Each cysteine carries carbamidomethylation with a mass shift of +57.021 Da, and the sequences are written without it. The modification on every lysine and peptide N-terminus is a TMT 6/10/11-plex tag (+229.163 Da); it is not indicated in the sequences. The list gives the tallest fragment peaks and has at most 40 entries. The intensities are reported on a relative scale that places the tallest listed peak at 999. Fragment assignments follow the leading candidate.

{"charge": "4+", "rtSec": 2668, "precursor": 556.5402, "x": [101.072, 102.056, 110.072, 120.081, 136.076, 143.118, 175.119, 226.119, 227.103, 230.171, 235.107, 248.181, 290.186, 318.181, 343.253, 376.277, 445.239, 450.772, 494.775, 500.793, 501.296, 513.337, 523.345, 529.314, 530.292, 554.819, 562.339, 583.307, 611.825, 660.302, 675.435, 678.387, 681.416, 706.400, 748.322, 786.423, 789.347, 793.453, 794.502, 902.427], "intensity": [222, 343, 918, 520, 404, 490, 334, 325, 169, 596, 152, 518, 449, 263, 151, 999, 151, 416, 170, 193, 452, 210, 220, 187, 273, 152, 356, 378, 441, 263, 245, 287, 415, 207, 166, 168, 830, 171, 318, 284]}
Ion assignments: 376.277 (y(1)), 513.337 (y(2)), 445.239 (y(5)++), 494.775 (y(6)++), 530.292 (y(7)++), 611.825 (y(8)++), 660.302 (b(4)), 789.347 (b(5)), 902.427 (b(6)), 102.056 (immonium E), 110.072 (immonium H), 120.081 (immonium F), 136.076 (immonium Y), 230.171 (cleaved tag)
Leading candidate: DGEEEIVYAVDFNHK (99%)
Precursor mass error: +2.5 ppm
Backbone bonds with an ion: 9 of 14
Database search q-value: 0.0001
Source protein: Cleavage and polyadenylation specificity factor subunit 2 (Cpsf2, A0A0G2KA08)
Position in protein: 183-197

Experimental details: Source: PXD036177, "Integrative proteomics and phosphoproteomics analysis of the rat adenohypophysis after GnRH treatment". Organism of origin: Rattus norvegicus. Recorded for this sample: material: adenohypophysis; multiplexed conditions: negative control and GnRH (gonadorelin) treated. Digested with trypsin. MS instrument: Q Exactive HF | fragmentation: HCD.